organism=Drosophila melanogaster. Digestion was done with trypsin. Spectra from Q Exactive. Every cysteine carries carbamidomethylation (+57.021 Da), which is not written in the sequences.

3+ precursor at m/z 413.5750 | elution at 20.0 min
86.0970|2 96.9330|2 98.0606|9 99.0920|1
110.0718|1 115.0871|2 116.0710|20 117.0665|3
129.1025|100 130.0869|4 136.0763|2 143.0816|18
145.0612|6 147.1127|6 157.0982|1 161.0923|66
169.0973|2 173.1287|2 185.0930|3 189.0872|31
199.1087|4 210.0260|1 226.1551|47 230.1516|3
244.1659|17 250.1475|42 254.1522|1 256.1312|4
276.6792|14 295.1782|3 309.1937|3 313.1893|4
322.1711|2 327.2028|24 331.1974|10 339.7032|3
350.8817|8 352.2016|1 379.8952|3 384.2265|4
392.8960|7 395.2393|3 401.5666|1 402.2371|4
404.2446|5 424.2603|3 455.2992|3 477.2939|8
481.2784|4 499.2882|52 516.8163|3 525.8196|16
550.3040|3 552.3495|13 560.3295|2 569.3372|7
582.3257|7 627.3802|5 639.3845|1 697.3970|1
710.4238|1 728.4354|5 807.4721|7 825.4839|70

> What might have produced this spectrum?
1. TSPKPTKPASPK (confidence 0.99)

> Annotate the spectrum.
129.1025 is y1-H2O+ | 130.0869 is y1-NH3+ | 147.1127 is y1+ | 157.0982 is y3-H2O++ | 161.0923 is a2+ | 169.0973 is internal PA | 185.0930 is internal SP | 189.0872 is b2+ | 199.1087 is b4-NH3++ | 226.1551 is y2-H2O+ | 230.1516 is internal TK | 244.1659 is y2+ | 250.1475 is y5++ | 256.1312 is internal PAS | 309.1937 is internal KPT-H2O | 313.1893 is y3-H2O+ | 327.2028 is internal KPT | 331.1974 is y3+ | 350.8817 is y10+++ | 379.8952 is y11+++ | 384.2265 is y4-H2O+ | 402.2371 is y4+ | 404.2446 is y8-H2O++ | 455.2992 is internal KPTK | 477.2939 is y9++ | 481.2784 is y5-H2O+ | 499.2882 is y5+ | 516.8163 is y10-H2O++ | 525.8196 is y10++ | 552.3495 is internal PKPTK | 560.3295 is y11-H2O++ | 569.3372 is y11++ | 582.3257 is internal PTKPAS | 627.3802 is y6+ | 710.4238 is y7-H2O+ | 728.4354 is y7+ | 807.4721 is y8-H2O+ | 825.4839 is y8+